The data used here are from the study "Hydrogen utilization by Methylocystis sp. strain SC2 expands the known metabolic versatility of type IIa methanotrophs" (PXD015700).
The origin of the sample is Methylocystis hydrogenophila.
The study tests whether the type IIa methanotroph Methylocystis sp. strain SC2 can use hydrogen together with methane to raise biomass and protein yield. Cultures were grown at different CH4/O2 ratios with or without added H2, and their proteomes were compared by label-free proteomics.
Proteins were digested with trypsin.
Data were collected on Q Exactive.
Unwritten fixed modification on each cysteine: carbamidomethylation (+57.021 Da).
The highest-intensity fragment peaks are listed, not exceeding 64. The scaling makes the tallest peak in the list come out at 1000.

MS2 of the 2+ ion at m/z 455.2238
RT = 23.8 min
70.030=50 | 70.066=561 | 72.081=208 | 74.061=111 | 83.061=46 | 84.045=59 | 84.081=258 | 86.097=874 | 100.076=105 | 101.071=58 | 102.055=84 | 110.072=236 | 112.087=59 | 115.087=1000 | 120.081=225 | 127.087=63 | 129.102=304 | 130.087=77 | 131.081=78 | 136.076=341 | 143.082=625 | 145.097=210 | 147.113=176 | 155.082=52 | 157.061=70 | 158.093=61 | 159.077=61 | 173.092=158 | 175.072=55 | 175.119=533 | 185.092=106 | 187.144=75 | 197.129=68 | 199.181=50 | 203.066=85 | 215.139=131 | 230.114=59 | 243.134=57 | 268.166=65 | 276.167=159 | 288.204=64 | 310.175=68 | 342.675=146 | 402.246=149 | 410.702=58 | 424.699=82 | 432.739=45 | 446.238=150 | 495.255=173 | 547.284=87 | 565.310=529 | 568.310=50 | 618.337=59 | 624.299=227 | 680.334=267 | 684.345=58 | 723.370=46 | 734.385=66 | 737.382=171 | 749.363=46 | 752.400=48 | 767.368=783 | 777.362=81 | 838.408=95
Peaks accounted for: 175.119 = y1 +R; 288.204 = y2 +I; 402.246 = y3 +N; 565.310 = y4 +Y; 680.334 = y5 +D; 767.368 = y6 +S; 838.408 = y7 +A; 143.082 = b2 +AA; 230.114 = b3 +S; 158.093 = y1-NH3; 749.363 = y6-H2O; 410.702 = y7-H2O²⁺; 115.087 = a2; 131.081 = internal AS-CO; 159.077 = internal AS; 175.072 = internal SD-CO; 203.066 = internal SD; 86.097 = L/I immonium; 112.087 = R-NH3 immonium; 136.076 = Y immonium
Putative IDs:
1) AASDYNIR	99%
Mass error: -2.4 ppm | Matched intensity: 52% | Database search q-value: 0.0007 | Observed mass: 908.433 Da | Residues the ladder does not order: none